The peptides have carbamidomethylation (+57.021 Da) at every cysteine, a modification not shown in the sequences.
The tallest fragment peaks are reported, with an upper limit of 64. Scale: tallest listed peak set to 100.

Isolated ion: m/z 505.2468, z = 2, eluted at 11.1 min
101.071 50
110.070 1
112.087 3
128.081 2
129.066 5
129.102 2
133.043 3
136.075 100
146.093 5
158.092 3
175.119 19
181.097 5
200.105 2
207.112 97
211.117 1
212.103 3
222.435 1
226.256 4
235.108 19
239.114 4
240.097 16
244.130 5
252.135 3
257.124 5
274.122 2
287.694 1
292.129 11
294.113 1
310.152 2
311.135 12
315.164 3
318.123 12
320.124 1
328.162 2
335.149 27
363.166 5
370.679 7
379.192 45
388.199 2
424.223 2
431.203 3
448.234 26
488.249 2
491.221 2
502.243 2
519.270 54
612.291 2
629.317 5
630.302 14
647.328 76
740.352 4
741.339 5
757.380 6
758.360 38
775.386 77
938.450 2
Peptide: AYQQALCR, high, 99%
Formula: C42H68N14O13S; Theoretical neutral mass: 1008.4811 Da; Error: -2.0 ppm; Explained intensity: 80%; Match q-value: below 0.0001
Peak labels: 101.07 (imm(Q)) | 112.09 (imm(R-NH3)) | 133.04 (imm(C(cam))) | 136.08 (imm(Y)) | 158.09 (y1-NH3) | 175.12 (y1) | 207.11 (a2) | 235.11 (b2) | 257.12 (QQ internal) | 274.12 (LC internal) | 292.13 (YQ internal) | 318.12 (y2-NH3) | 328.16 (QQA internal) | 335.15 (y2) | 363.17 (b3) | 388.20 (y6^2) | 431.20 (y3-NH3) | 448.23 (y3) | 491.22 (b4) | 502.24 (y4-NH3) | 519.27 (y4) | 630.30 (y5-NH3) | 647.33 (y5) | 758.36 (y6-NH3) | 775.39 (y6) | 938.45 (y7)

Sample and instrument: Cleaved with trypsin. Note that the instrument was Orbitrap Exploris 480.